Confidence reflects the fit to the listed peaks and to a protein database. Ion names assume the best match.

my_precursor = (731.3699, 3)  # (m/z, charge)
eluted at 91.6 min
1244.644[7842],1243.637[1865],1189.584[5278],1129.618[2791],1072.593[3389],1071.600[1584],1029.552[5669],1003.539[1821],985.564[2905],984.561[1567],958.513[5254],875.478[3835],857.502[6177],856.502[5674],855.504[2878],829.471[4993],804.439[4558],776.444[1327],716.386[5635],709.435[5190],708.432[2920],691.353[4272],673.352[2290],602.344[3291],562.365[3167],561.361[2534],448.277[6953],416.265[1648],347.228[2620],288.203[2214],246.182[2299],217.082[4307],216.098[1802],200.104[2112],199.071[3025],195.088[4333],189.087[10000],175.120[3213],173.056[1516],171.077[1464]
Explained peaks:
ion	m/z
y1 +R	175.120
y2 +L	288.203
y3 +Q	416.265
y4 +W	602.344
y5 +N	716.386
y6 +L	829.471
y7 +E	958.513
y8 +A	1029.552
y9 +C(cam)	1189.584
b2 +GH	195.088
b8	691.353
b9 +L	804.439
b10 +A	875.478
b11 +Q	1003.539
a9	776.444
Assignment: GHPLGATGLAQC(cam)AELNWQLR
How sure: 0.99
Next best: -
PTMs: carbamidomethylation on C12; Calculated monoisotopic mass: 2191.0957 Da; Mass error: -3.5 ppm; Share of listed intensity explained: 39%; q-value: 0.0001; Measured neutral mass: 2191.088 Da

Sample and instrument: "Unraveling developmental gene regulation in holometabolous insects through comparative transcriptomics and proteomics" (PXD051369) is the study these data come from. Sample from Bombyx mori. Conditions of this sample: material: whole animal; time: egg, freshly laid (white); stage: egg. Digested with trypsin. The fragmentation method was HCD, and the measurements were made on Orbitrap Exploris 480.